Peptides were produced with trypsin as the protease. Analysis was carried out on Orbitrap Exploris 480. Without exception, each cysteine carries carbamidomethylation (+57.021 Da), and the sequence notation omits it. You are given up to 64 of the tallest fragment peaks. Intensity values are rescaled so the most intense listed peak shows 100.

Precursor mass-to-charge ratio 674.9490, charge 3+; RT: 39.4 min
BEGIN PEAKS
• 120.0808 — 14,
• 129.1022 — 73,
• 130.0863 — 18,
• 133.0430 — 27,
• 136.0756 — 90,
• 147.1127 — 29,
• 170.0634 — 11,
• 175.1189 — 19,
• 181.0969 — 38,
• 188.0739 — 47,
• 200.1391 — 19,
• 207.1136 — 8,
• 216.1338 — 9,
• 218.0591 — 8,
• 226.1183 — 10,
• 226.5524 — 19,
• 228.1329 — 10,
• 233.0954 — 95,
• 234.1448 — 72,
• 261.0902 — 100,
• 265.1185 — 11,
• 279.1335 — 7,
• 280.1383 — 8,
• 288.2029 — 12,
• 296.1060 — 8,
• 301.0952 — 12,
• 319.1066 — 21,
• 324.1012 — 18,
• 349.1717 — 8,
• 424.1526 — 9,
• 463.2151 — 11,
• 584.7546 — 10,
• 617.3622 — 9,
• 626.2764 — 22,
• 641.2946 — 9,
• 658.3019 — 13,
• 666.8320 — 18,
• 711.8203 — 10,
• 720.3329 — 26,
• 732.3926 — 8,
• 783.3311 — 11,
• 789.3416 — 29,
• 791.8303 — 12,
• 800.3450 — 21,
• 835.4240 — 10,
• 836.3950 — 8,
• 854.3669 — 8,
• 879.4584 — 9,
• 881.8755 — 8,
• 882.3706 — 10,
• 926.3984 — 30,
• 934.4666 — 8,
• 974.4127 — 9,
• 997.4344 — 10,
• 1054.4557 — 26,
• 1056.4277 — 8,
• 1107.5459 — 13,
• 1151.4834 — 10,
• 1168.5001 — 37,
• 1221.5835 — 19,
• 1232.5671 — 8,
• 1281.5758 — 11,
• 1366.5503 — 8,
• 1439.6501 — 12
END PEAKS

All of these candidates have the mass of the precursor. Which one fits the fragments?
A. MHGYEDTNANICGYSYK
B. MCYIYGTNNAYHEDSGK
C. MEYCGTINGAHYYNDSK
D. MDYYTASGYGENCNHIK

C (MEYCGTINGAHYYNDSK).

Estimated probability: 0.99
Assignments: 129.1022 y1-H2O, 130.0863 y1-NH3, 133.0430 imm C(cam), 136.0756 imm Y, 147.1127 y1, 200.1391 IN-CO internal, 216.1338 y2-H2O, 218.0591 CG internal, 228.1329 IN internal, 233.0954 a2, 234.1448 y2, 261.0902 b2, 296.1060 YC-CO internal, 301.0952 CGT-H2O internal, 319.1066 CGT internal, 324.1012 YC internal, 349.1717 y3, 424.1526 b3, 463.2151 y4, 584.7546 y10++, 626.2764 y5, 641.2946 y11++, 711.8203 y13-NH3++, 720.3329 y13++, 789.3416 y6, 791.8303 y14-NH3++, 800.3450 y14++, 881.8755 y15++, 882.3706 y15++ isotope, 926.3984 y7, 997.4344 y8, 1054.4557 y9, 1151.4834 y10-NH3, 1168.5001 y10, 1281.5758 y11, 1439.6501 y13